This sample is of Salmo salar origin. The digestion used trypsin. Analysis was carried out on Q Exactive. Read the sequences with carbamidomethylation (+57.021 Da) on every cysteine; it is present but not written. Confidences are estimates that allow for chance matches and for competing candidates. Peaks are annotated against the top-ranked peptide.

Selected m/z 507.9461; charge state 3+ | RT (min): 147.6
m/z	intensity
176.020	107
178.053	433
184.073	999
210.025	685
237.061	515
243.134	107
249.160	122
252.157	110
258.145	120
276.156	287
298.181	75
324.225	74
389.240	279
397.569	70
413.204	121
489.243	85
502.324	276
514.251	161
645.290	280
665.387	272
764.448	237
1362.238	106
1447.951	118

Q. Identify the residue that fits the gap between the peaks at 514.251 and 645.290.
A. The residue mass of methionine (M) is 131.040, which matches the gap of 131.039.

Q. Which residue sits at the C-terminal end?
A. It is lysine (K).

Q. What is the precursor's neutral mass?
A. M = (m/z − 1.00728) × 3 = 1520.816 Da.

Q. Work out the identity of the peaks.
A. 276.156 y2, 389.240 y3, 502.324 y4, 665.387 y5, 764.448 y6, 514.251 b5, 645.290 b6, 258.145 y2-H2O, 413.204 internal-PISD

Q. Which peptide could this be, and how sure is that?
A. TPISDMLVYLLEK
Estimated confidence: almost certain, 99%

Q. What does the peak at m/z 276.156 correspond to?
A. Ion: y2. m/z: 276.156. Corresponds to the last 2 residues (EK), charge 1+.